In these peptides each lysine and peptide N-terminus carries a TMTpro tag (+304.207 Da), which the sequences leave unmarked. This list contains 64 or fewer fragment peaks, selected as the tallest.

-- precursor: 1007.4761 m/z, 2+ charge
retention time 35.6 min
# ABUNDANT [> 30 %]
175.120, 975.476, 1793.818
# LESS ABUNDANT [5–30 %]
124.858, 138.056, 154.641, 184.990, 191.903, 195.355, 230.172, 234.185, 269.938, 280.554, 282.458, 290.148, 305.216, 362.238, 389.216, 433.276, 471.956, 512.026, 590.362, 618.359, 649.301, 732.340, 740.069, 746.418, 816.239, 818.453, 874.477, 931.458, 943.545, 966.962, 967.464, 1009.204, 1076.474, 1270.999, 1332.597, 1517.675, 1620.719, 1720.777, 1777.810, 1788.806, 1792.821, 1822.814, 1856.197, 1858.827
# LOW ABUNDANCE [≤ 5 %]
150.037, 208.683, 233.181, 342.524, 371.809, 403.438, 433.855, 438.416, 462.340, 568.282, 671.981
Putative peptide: GAGQQQSQEM(ox)MEVDR, probability 90% or GAGQQQSQEMM(ox)EVDR, probability 5%
These differ only in where the modification sits.
PTMs: oxidation on M10; Monoisotopic mass: 2012.9216 Da; Matched intensity: 44%; Cleavages seen: 9 of 14; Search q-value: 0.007; From protein: Protein phosphatase 1 regulatory subunit 7 (Ppp1r7, Q3UM45); Location: 6-20; Taxon: Mus musculus; Observed mass: 2012.938 Da
Assignments under the best match:
175.120 → y1
290.148 → y2
305.216 → whole tag
362.238 → b1
389.216 → y3
433.276 → b2
590.362 → a4
618.359 → b4
649.301 → y5
732.340 → y6-64
746.418 → b5
874.477 → b6
975.476 → prec-64(2+)
1076.474 → y9-64
1332.597 → y11-64
1517.675 → y13-64
1822.814 → b14-17

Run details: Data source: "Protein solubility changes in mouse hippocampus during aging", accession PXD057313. The sample was prepared from Mus musculus. The sample: run type: fraction series; material: hippocampus; fraction: 15. The proteins had been digested by trypsin. Precursors were fragmented using HCD; instrument: Orbitrap Exploris 480.